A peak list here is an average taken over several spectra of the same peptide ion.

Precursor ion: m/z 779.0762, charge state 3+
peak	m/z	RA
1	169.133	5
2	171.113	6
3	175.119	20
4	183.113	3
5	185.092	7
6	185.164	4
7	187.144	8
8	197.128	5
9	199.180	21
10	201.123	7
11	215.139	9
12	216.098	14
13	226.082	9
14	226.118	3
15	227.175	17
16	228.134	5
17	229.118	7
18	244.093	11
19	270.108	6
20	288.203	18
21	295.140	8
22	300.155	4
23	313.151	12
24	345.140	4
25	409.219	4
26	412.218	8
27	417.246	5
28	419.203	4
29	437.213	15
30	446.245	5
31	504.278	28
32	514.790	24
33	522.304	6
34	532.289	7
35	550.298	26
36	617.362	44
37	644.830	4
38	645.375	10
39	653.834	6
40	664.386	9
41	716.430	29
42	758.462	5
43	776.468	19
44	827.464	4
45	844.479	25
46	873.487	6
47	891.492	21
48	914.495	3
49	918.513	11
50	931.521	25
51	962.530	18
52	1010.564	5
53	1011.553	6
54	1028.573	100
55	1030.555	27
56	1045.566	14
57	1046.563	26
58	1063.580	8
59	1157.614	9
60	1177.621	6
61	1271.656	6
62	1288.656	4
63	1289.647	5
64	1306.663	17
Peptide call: EVAHIIIDATN[+0.9840]EPSQVISEIR - 99%
Modified residues: deamidation on N11
Theoretical neutral mass: 2334.2067 Da
Species: Escherichia coli
Order taken from the database: E1-V2, S14-Q15
Annotated peaks: int(VA) (171.113); y1 (175.119); int(PS) (185.092); int(II-CO) (199.180); a2 (201.123); int(SQ) (216.098); int(II) (227.175); int(QV) (228.134); b2 (229.118); y2 (288.203); int(PSQ-H2O) (295.140); b3 (300.155); int(PSQ) (313.151); a4 (409.219); int(PSQV) (412.218); y3 (417.246); b4-H2O (419.203); b4 (437.213); y4 (504.278); y9^2 (514.790); a5 (522.304); b10^2 (532.289); b5 (550.298); y5 (617.362); b6-H2O (645.375); y6 (716.430); b7-H2O (758.462); b7 (776.468); y7-NH3 (827.464); b8-H2O (873.487); b8 (891.492); y8-NH3 (914.495); y8 (931.521); b9 (962.530); y9-H2O (1010.564); y9-NH3 (1011.553); y9 (1028.573); b10-H2O (1045.566); b10 (1063.580); y10 (1157.614); b12-H2O (1289.647)

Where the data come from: Species sampled: Escherichia coli. The technique used to fragment the peptides was HCD.